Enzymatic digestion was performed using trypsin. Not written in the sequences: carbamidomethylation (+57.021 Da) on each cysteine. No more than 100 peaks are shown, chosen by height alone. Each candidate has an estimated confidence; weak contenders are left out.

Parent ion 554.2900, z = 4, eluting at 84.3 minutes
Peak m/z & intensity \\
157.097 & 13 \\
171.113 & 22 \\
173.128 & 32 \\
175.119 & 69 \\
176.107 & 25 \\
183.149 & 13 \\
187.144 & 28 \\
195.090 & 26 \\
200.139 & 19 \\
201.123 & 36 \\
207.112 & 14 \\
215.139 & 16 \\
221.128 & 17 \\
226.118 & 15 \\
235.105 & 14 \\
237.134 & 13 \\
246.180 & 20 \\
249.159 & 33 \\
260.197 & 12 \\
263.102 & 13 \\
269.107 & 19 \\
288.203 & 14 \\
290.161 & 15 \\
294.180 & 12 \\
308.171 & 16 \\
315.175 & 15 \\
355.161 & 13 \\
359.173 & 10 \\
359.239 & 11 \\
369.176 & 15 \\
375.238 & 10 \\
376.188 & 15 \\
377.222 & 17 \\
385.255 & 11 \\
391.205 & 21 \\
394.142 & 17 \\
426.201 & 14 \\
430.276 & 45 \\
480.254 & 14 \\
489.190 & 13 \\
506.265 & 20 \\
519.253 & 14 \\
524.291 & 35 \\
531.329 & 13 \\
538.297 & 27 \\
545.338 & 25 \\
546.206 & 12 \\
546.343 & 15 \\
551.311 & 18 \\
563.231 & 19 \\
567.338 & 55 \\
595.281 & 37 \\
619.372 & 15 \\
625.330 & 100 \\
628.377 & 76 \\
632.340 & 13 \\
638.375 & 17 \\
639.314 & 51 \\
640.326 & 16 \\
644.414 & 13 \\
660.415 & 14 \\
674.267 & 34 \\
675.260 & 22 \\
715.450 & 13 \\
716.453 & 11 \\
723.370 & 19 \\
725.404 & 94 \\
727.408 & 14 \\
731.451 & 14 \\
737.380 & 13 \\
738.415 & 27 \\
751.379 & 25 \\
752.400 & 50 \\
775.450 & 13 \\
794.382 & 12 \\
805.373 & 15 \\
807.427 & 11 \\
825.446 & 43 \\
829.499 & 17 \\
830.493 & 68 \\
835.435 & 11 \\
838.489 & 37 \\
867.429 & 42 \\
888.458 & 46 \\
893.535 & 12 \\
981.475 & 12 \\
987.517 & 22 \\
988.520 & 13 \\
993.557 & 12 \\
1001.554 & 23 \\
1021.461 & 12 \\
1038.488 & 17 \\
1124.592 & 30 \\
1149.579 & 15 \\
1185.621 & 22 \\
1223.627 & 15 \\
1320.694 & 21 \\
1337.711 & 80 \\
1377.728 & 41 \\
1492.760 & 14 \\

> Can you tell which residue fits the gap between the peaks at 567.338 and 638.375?
Taking the difference yields 71.037, in agreement with alanine (A), residue mass 71.037.

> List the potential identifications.
HGITADKIETM(+15.99)YLSAHAAIR (0.99)

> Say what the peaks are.
175.119 -> y1, 195.090 -> b2, 288.203 -> y2, 290.161 -> b3-H2O, 308.171 -> b3, 359.239 -> y3, 391.205 -> b4-H2O, 430.276 -> y4, 480.254 -> b5, 567.338 -> y5, 595.281 -> b6, 638.375 -> y6, 723.370 -> b7, 725.404 -> y7, 737.380 -> y13-H2O++, 838.489 -> y8, 1001.554 -> y9

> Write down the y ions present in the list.
y1, y2, y3, y4, y5, y6, y7, y8 and y9.